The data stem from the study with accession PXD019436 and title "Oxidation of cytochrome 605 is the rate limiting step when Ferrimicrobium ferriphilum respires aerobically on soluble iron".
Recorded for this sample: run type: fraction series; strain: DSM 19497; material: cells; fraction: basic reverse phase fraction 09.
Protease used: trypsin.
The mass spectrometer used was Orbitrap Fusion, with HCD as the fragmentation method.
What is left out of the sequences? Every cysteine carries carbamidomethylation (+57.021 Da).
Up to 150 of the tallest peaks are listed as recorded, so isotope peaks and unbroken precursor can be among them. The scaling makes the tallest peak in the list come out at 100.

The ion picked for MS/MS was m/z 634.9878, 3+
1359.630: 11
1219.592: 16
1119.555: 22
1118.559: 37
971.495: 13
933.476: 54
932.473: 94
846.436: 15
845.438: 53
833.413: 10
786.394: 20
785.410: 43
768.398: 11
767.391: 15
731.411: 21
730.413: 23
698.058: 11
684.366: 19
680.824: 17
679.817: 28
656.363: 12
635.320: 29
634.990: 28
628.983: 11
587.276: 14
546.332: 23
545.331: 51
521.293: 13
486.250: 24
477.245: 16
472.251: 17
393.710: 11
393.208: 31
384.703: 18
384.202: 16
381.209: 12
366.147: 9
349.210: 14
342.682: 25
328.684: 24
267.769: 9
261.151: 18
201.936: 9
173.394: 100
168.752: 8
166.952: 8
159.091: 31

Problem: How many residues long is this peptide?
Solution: Peptide length = 16 residues.

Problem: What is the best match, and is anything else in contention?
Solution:
1. LRHNYTWSDGQPVTTK (99%)

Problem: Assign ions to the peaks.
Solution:
W immonium: 159.091
b4++: 261.151
y6-NH3++: 328.684
b5++: 342.682
y3: 349.210
b6-H2O++: 384.202
b6++: 393.208
b6++ isotope: 393.710
b7-H2O++: 477.245
b7++: 486.250
b4: 521.293
y5: 545.331
y5 isotope: 546.332
b9++: 587.276
precursor-H2O+++: 628.983
precursor+++: 634.990
precursor+++ isotope: 635.320
y6-NH3: 656.363
b11++: 679.817
b5: 684.366
y7: 730.413
y7 isotope: 731.411
b6-H2O: 767.391
b6-H2O isotope: 768.398
b6: 785.410
y8: 845.438
y8 isotope: 846.436
y9: 932.473
y9 isotope: 933.476
b7: 971.495
y10: 1118.559
y10 isotope: 1119.555
y11: 1219.592

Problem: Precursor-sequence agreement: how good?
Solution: The theoretical value, m/z 634.9867, yields a relative error of +1.7 ppm.

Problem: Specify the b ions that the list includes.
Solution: b4, b5, b6, b7, b9 and b11.

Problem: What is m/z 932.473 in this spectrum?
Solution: Identity of m/z 932.473: y9 - the last 9 residues (SDGQPVTTK), charge 1+.

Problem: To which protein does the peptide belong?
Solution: Bacterial extracellular solute-binding protein (FEAC_15970, A0A0D8FTR0), residues 147 to 162.